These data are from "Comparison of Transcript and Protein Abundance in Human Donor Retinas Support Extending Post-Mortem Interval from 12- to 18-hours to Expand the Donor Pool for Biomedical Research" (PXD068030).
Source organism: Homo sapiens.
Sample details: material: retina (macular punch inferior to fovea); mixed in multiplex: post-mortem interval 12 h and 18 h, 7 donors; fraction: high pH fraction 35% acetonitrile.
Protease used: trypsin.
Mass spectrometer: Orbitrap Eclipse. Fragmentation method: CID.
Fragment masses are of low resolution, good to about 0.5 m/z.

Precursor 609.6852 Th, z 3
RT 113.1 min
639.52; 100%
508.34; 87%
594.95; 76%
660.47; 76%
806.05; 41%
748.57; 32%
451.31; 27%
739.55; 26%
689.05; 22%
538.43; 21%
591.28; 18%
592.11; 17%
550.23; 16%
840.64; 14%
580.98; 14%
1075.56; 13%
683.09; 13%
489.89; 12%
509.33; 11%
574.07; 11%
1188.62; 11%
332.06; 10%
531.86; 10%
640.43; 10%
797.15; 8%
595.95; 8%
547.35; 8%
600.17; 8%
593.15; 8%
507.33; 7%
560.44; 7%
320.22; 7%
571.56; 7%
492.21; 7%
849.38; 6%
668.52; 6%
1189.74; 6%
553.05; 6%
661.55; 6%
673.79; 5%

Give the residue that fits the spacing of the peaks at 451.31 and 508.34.
Subtraction gives 57.03, which matches the residue mass of glycine (G) (57.02).

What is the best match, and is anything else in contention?
TDQFPLFLIIMGK(tmtpro)
Probability correct: 0.99

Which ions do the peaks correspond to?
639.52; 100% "y3"
508.34; 87% "y2"
594.95; 76% "b10++"
660.47; 76% "b11++"
806.05; 41% "y11++"
748.57; 32% "unassigned"
451.31; 27% "y1"
739.55; 26% "unassigned"
689.05; 22% "b12++"
538.43; 21% "b9++"
591.28; 18% "unassigned"
592.11; 17% "unassigned"
550.23; 16% "unassigned"
840.64; 14% "unassigned"
580.98; 14% "unassigned"
1075.56; 13% "b9"
683.09; 13% "unassigned"
489.89; 12% "y6++"
509.33; 11% "y2 M+1"
574.07; 11% "unassigned"
1188.62; 11% "b10"
332.06; 10% "unassigned"
531.86; 10% "unassigned"
640.43; 10% "y3 M+1"
797.15; 8% "unassigned"
595.95; 8% "unassigned"
547.35; 8% "unassigned"
600.17; 8% "unassigned"
593.15; 8% "unassigned"
507.33; 7% "unassigned"
560.44; 7% "unassigned"
320.22; 7% "y3++"
571.56; 7% "unassigned"
492.21; 7% "b4"
849.38; 6% "b7"
668.52; 6% "y9++"
1189.74; 6% "b10 M+1"
553.05; 6% "unassigned"
661.55; 6% "unassigned"
673.79; 5% "unassigned"

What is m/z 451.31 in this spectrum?
m/z 451.31 = y1; the last residue (K), charge 1+.

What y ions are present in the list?
y1, y2, y3, y6, y9 and y11.

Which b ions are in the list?
b4, b7, b9, b10, b11 and b12.